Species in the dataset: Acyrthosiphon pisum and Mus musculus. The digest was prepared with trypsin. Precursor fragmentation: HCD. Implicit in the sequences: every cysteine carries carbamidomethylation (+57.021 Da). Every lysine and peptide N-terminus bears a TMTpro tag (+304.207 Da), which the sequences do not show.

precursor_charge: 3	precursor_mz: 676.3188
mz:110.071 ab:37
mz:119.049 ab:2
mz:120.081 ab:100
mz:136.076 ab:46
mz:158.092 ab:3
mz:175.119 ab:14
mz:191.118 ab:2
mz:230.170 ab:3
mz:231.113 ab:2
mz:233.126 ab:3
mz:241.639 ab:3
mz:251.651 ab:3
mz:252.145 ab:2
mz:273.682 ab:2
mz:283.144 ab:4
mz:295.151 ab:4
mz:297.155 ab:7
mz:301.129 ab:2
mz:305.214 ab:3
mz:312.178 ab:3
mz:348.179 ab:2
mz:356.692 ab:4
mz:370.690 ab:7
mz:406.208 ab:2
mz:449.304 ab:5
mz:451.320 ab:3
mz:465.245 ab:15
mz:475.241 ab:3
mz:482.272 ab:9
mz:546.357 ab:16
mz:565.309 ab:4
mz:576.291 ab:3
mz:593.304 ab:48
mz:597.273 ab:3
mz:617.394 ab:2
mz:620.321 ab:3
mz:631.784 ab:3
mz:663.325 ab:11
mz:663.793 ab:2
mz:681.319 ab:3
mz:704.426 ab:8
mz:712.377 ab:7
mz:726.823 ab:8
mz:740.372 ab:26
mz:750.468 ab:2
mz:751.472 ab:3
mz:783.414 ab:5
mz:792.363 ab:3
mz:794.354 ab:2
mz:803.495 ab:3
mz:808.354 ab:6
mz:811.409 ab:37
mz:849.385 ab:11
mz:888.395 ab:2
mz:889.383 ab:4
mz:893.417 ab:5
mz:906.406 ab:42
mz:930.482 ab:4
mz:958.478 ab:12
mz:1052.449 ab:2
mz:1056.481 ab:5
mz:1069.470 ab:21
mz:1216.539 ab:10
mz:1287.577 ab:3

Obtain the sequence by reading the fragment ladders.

The neutral mass is 2025.935 Da for the 3+ precursor at m/z 676.3188.

For the y series, read from the C-terminus and start from water plus a proton (19.018):
y1 175.119: +156.101 = R
y2 312.178: +137.059 = H
y3 475.241: +163.063 = Y
y4 576.291: +101.050 = T
y5 663.325: +87.034 = S
y6 792.363: +129.038 = E
y7 849.385: +57.022 = G
y8 906.406: +57.021 = G
y9 1069.470: +163.064 = Y
y10 1216.539: +147.069 = F
y11 1287.577: +71.038 = A
What is left from the last y ion to MH+: 739.36 = a stretch that the mass alone does not identify

From a start of one proton (1.007), the b ions read from the N-terminal end:
b1 465.245: +464.238 = C(+57.02) with the terminal +304.21
b2 593.304: +128.059 = Q
b3 740.372: +147.068 = F
b4 811.409: +71.037 = A
b5 958.478: +147.069 = F

The matching peptide is CQFAFYGGESTYHR; 2025.933 Da is its calculated mass.

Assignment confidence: 99%
Peak annotations: 175.119 = y1; 312.178 = y2; 475.241 = y3; 576.291 = y4; 663.325 = y5; 792.363 = y6; 849.385 = y7; 906.406 = y8; 1069.470 = y9; 1216.539 = y10; 1287.577 = y11; 465.245 = b1; 593.304 = b2; 740.372 = b3; 811.409 = b4; 958.478 = b5; 158.092 = y1-NH3; 295.151 = y2-NH3; 888.395 = y8-H2O; 889.383 = y8-NH3; 1052.449 = y9-NH3; 565.309 = a2; 712.377 = a3; 783.414 = a4; 930.482 = a5; 301.129 = internal-YH; 110.071 = imm(H); 120.081 = imm(F); 136.076 = imm(Y); 305.214 = intact tag